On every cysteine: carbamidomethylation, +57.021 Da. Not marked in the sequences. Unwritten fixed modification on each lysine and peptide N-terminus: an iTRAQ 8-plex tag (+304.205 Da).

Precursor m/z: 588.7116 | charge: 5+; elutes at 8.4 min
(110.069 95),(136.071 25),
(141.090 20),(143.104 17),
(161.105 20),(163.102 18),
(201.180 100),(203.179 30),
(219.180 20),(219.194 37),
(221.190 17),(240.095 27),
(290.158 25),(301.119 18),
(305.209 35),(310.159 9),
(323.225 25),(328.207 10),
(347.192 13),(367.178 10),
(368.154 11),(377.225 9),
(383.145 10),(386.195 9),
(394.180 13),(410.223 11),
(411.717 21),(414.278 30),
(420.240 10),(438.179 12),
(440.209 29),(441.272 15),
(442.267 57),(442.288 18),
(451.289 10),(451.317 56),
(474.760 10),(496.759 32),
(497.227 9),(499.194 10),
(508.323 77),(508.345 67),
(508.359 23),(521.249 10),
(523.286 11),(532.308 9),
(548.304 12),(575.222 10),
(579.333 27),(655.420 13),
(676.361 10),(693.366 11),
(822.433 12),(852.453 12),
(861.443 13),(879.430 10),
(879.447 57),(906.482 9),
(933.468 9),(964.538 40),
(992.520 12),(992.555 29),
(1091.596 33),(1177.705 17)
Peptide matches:
  HHNEGIVLATHQQQQGSDFGK - near certain
PTMs: only the fixed ones | Calculated monoisotopic mass: 2938.5259 Da | Mass error: -1.5 ppm | Explained intensity: 35% | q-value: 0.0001 | Neutral mass: 2938.522 Da
Annotated peaks:
mz,ion
110.07,imm H
508.35,y2
442.27,b1
451.32,y1
1091.60,b7
496.76,b6^2+
414.28,a1
579.33,b2
411.72,b4^2+
655.42,y3
347.19,b3^2+
861.44,b5-H2O
394.18,int HQQ
992.52,b6
693.37,b3
879.43,b5
328.21,y3^2+
420.24,y5-H2O^2+

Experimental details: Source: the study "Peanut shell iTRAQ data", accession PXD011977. Biological source: Arachis hypogaea. Enzymatic digestion was performed using trypsin. MS/MS acquired on TripleTOF 5600.